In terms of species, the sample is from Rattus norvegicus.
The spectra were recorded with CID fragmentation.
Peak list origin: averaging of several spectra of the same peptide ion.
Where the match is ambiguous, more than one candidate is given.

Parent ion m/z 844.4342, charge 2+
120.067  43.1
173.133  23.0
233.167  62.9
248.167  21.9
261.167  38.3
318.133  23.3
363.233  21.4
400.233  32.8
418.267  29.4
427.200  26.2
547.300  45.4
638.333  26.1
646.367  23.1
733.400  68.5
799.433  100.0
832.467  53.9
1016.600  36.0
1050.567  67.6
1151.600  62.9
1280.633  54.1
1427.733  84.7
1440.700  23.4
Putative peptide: FIFETSMVSVEGLTK
Confidence: 99%
Mods: none
Molecular formula: C77H122N16O24S
Monoisotopic mass: 1686.8539 Da
Cleavages seen: 10 of 14
Species: Rattus norvegicus
Order not shown by the fragments: F1-I2, S6-M7, G12-L13, T14-K15
Marked peaks: y2 = 248.167; y4 = 418.267; y5 = 547.300; y6 = 646.367; y7 = 733.400; y8 = 832.467; y10 = 1050.567; y11 = 1151.600; y12 = 1280.633; y13 = 1427.733; b2 = 261.167; b5 = 638.333; b13 = 1440.700; a2 = 233.167; internal ETS = 318.133